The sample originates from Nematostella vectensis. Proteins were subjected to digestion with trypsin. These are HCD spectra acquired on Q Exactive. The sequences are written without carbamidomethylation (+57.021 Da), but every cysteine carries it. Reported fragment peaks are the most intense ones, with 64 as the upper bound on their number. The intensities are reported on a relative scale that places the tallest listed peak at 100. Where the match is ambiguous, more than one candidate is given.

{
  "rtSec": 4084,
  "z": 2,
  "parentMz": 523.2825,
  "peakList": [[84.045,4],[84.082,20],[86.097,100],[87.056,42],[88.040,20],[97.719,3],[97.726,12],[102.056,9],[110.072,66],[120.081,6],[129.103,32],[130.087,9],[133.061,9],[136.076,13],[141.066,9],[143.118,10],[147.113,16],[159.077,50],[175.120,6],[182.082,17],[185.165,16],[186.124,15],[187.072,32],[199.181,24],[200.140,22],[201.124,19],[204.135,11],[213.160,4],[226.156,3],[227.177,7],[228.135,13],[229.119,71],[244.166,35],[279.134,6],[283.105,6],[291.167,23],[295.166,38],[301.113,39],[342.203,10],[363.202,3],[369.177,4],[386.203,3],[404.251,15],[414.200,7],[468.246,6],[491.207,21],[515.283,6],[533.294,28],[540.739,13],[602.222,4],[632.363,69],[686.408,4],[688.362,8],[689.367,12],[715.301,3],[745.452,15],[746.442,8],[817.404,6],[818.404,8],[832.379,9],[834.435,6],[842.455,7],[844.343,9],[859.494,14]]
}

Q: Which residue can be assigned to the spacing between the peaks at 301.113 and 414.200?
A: A residue mass of 113.084, that of leucine or isoleucine (L/I), matches the observed gap of 113.087.

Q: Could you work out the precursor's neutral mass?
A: 1044.550 Da, which is the difference m/z − 1.00728 multiplied by 2.

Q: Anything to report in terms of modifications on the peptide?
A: No, there is none to report.

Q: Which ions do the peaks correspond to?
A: imm. E-H2O 84.045 | imm. K-NH3 84.082 | imm. L/I 86.097 | imm. N 87.056 | a1 88.040 | imm. E 102.056 | y1-H2O 129.103 | y1-NH3 130.087 | y1 147.113 | a2 159.077 | int(IV-CO) 185.165 | y2-H2O 186.124 | b2 187.072 | int(NI-CO) 200.140 | int(LS) 201.124 | y2 204.135 | int(IV) 213.160 | int(NI) 228.135 | int(VE) 229.119 | b3-H2O 283.105 | y3 291.167 | b3 301.113 | int(IVE) 342.203 | a4 386.203 | y4 404.251 | b4 414.200 | y5-H2O 515.283 | y5 533.294 | y6 632.363 | y7 745.452 | y8-NH3 842.455 | y8 859.494

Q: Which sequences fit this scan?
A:
* DANIVELSGK (99%)